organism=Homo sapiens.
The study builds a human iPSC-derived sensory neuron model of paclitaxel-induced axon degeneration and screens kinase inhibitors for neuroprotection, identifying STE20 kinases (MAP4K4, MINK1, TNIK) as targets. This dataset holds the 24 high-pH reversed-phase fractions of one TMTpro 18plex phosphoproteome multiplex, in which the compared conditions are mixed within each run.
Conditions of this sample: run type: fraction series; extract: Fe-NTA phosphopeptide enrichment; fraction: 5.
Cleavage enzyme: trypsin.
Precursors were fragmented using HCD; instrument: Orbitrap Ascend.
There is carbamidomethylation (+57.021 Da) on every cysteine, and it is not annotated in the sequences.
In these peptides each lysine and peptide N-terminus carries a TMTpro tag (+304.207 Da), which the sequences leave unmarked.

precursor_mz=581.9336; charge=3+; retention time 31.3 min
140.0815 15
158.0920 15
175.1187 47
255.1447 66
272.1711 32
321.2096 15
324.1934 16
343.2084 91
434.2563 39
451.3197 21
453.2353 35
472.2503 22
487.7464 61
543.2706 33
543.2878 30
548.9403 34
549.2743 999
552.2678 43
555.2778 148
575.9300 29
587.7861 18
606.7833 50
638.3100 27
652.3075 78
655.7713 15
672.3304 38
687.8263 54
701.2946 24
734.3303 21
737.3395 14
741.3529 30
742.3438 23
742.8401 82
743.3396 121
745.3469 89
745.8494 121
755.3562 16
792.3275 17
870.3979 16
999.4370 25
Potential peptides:
  EGREES[+79.9663]EAEAPR - 0.99
Modified residues: phosphorylation on S6 | Calculated monoisotopic mass: 1742.7797 Da | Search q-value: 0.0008 | Protein match: Nestin (NES, P48681) | Position in protein: 1170-1181 | Species: Homo sapiens | Neutral mass: 1742.779 Da
Peaks accounted for:
175.12	y1
272.17	y2
343.21	y3
472.25	y4
543.29	y5
672.33	y6
655.77	y11^2
434.26	b1
324.19	b3^2
453.24	b5^2
701.29	b9^2
158.09	y1-NH3
255.14	y2-NH3
741.35	y7-H3PO4
870.40	y8-H3PO4
999.44	y9-H3PO4
606.78	y11-H3PO4^2
487.75	b6-H3PO4^2
552.27	b7-H3PO4^2
587.79	b8-H3PO4^2
652.31	b9-H3PO4^2
687.83	b10-H3PO4^2
549.27	precursor-H3PO4^3
575.93	precursor-H2O^3